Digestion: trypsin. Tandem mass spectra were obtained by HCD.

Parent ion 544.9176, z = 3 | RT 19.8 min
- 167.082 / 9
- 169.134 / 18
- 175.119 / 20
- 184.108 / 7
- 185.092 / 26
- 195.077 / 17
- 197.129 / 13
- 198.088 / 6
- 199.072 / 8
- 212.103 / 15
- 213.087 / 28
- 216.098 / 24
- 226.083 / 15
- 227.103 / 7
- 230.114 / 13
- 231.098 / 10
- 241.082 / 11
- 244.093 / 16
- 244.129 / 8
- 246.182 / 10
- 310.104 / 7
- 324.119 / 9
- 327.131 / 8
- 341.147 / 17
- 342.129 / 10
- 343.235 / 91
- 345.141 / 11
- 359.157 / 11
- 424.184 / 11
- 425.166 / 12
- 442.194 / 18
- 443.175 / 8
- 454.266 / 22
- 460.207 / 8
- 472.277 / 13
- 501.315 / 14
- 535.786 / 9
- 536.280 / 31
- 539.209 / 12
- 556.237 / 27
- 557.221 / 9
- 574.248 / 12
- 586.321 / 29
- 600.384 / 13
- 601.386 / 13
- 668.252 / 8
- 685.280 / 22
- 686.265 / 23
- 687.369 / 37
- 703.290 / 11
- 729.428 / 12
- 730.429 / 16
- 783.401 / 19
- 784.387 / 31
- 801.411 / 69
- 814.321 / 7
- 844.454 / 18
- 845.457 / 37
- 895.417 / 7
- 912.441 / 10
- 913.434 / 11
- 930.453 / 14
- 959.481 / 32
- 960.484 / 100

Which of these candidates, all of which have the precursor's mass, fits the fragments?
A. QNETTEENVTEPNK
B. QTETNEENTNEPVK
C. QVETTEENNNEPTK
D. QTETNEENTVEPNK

Chosen: B (QTETNEENTNEPVK). b and y ions that find a matching peak: 6 for A, 12 for B, 0 for C and 10 for D.

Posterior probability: 99%
Fragment ions: 343.235 -> y_3 | 801.411 -> y_7 | 687.369 -> y_6 | 784.387 -> y_7-NH3 | 586.321 -> y_5 | 213.087 -> b_2-NH3 | 556.237 -> b_5-H2O | 216.098 -> TN internal | 686.265 -> b_6-NH3 | 685.280 -> b_6-H2O | 454.266 -> y_4-H2O | 783.401 -> y_7-H2O | 169.134 -> PV-CO internal | 442.194 -> b_4-H2O | 341.147 -> b_3-H2O | 244.093 -> NE internal | 226.083 -> NE-H2O internal | 212.103 -> b_2-H2O | 930.453 -> y_8 | 230.114 -> b_2 | 472.277 -> y_4 | 197.129 -> PV internal | 574.248 -> b_5 | 703.290 -> b_6 | 345.141 -> ETN internal | 913.434 -> y_8-NH3 | 359.157 -> b_3 | 231.098 -> TE internal | 342.129 -> b_3-NH3 | 246.182 -> y_2 | 912.441 -> y_8-H2O | 557.221 -> b_5-NH3 | 443.175 -> b_4-NH3 | 460.207 -> b_4 | 327.131 -> ETN-H2O internal | 814.321 -> b_7-H2O | 227.103 -> EP internal | 198.088 -> TN-H2O internal
Another precursor seems to contribute: KDDEVQVVR, 2+, precursor 544.29. Ions: 175.119 -> y_1 | 244.129 -> b_2 | 501.315 -> y_4 | 600.384 -> y_5 | 729.428 -> y_6 | 844.454 -> y_7 | 959.481 -> y_8